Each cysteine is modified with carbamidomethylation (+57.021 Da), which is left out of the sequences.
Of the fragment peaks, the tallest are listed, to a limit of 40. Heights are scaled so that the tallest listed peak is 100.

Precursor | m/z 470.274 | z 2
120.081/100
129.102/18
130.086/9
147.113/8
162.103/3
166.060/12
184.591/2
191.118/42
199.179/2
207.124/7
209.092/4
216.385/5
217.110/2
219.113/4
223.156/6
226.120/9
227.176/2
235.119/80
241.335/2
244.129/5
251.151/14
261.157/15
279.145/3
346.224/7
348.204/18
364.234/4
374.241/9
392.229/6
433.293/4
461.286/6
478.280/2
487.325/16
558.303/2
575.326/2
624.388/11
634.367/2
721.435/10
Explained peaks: {"147.113": "y1+ +K", "261.157": "y2+ +N", "374.241": "y3+ +I", "487.325": "y4+ +L", "624.388": "y5+ +H", "721.435": "y6+ +P", "219.113": "b2+ +AF", "129.102": "y1-H2O+", "130.086": "y1-NH3+", "244.129": "y2-NH3+", "191.118": "a2+", "199.179": "int. LI-CO", "207.124": "int. PH-CO", "223.156": "int. HL-CO", "227.176": "int. LI", "235.119": "int. PH", "251.151": "int. HL", "348.204": "int. PHL", "364.234": "int. HLI", "461.286": "int. PHLI", "478.280": "int. HLIN", "120.081": "immonium F"}
Top hit: AFPHLINK
Confidence: 99%
Modifications: none
Monoisotopic mass: 938.5338 Da
Explained intensity: 86%
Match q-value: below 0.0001
Source protein: Acetate kinase (ackA, B4EZD9)
Position in protein: 137-144
Order not fixed by the main ion series: A1-F2

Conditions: The study covers Candida albicans and Proteus mirabilis HI4320. Sample details: strain: HI4320; medium: KBM cell culture medium; treatment: none (unconditioned medium); time: 5 h. Protein cleavage by trypsin. The mass spectrometer used for acquisition was Q Exactive HF.